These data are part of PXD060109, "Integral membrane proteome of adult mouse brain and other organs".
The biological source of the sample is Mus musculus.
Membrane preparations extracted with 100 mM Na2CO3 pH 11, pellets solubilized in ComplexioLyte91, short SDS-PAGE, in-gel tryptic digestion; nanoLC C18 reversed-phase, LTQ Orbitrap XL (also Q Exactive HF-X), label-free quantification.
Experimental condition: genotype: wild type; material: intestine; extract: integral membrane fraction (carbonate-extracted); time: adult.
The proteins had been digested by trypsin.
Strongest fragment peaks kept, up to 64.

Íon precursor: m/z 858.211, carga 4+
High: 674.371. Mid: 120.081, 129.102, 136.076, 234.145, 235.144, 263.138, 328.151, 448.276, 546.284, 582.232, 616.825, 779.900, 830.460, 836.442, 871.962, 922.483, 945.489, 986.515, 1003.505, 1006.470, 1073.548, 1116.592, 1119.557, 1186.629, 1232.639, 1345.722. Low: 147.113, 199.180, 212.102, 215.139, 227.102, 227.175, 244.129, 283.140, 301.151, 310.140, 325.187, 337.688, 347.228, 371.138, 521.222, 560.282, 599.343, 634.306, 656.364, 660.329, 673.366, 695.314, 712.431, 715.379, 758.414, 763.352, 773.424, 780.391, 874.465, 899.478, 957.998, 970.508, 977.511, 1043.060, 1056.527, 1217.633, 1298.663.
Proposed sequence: VYEEIEKDLILLGATAIEDKLQDGVPETISK - 0.99
Mods: none
Monoisotopic mass: 3428.8178 Da
Cleavages seen: 24 of 30
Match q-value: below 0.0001
From protein: Phospholipid-transporting ATPase IC (Atp8b1, Q148W0)
Location: 690-720
Taxon: Mus musculus
Precursor neutral mass: 3428.815 Da
Order not fixed by the main ion series: V1-Y2, K7-D8, D19-K20, G24-V25, P26-E27
Fragment assignments:
* 147.113 = y1
* 234.145 = y2
* 347.228 = y3
* 448.276 = y4
* 674.371 = y6
* 337.688 = y6²⁺
* 830.460 = y8
* 945.489 = y9
* 1073.548 = y10
* 1186.629 = y11
* 715.379 = y13²⁺
* 779.900 = y14²⁺
* 836.442 = y15²⁺
* 871.962 = y16²⁺
* 922.483 = y17²⁺
* 957.998 = y18²⁺
* 986.515 = y19²⁺
* 1043.060 = y20²⁺
* 263.138 = b2
* 521.222 = b4
* 634.306 = b5
* 763.352 = b6
* 1006.470 = b8
* 1119.557 = b9
* 560.282 = b9²⁺
* 1232.639 = b10
* 616.825 = b10²⁺
* 1345.722 = b11
* 673.366 = b11²⁺
* 758.414 = b13²⁺
* 129.102 = y1-H2O
* 656.364 = y6-H2O
* 1056.527 = y10-NH3
* 977.511 = y19-H2O²⁺
* 235.144 = a2
* 199.180 = internal-LI-CO
* 215.139 = internal-TI
* 227.102 = internal-PE
* 227.175 = internal-LI
* 244.129 = internal-KD
* 301.151 = internal-GATA
* 310.140 = internal-PET-H2O
* 328.151 = internal-PET
* 136.076 = Imm-Y